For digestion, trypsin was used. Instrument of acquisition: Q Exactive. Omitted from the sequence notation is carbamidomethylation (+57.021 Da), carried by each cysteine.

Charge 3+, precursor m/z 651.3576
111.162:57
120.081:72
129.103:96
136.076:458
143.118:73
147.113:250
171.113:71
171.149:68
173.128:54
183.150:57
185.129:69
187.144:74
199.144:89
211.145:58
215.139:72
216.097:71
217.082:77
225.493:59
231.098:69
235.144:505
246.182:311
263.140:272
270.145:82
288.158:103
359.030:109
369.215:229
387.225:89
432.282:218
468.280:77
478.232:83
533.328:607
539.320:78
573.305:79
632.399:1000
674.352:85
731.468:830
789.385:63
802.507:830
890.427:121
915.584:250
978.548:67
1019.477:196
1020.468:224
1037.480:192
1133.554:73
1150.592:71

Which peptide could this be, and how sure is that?
VYNTLTDTELAVVTSVVK
How sure: 99%
Competing matches: n/a

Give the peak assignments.
129.103 y1-H2O; 136.076 Imm-Y; 143.118 int(AV-CO); 147.113 y1; 171.113 int(AV); 171.149 int(VV-CO); 173.128 y3(2+); 185.129 int(LA); 187.144 int(TL-CO); 199.144 int(VV); 215.139 int(TL); 216.097 int(NT); 217.082 int(TD); 231.098 int(TE); 235.144 a2; 246.182 y2; 263.140 b2; 270.145 int(VTS-H2O); 288.158 int(VTS); 387.225 int(VVTS); 432.282 y4; 478.232 b4; 533.328 y5; 573.305 b5-H2O; 632.399 y6; 674.352 b6-H2O; 731.468 y7; 789.385 b7-H2O; 802.507 y8; 890.427 b8-H2O; 915.584 y9; 1019.477 b9-H2O; 1037.480 b9